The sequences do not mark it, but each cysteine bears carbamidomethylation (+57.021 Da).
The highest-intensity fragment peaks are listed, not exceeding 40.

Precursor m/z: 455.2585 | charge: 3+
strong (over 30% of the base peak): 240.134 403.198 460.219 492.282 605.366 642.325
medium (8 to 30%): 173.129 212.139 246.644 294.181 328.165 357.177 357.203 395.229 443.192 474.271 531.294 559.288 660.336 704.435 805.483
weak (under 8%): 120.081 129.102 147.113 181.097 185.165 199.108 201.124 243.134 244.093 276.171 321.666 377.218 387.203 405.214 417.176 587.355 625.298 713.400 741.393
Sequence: (+26.02)-VNYGVTVLPTFK
Assignment confidence: 0.90
Mods: an acetaldehyde adduct on the N-terminus | Calculated mass: 1362.7547 Da | Precursor mass error: -0.8 ppm | Share of listed intensity explained: 88% | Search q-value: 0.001 | Species: Escherichia coli | Precursor neutral mass: 1362.754 Da | Order taken from the database: V1-N2
Interpreted peaks:
120.081,Imm-F
129.102,y1-H2O
147.113,y1
173.129,VT-CO internal
181.097,PT-H2O internal
199.108,PT internal
201.124,VT internal
212.139,a2
240.134,b2
246.644,y4++
276.171,y2-H2O
294.181,y2
377.218,y3-H2O
395.229,y3
403.198,b3
443.192,b4-NH3
460.219,b4
474.271,y4-H2O
492.282,y4
531.294,a5
559.288,b5
587.355,y5-H2O
605.366,y5
642.325,b6-H2O
660.336,b6
704.435,y6
741.393,b7-H2O
805.483,y7

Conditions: The specimen is from Homo sapiens. The sample was digested using trypsin. Spectrometer: Orbitrap Fusion Lumos.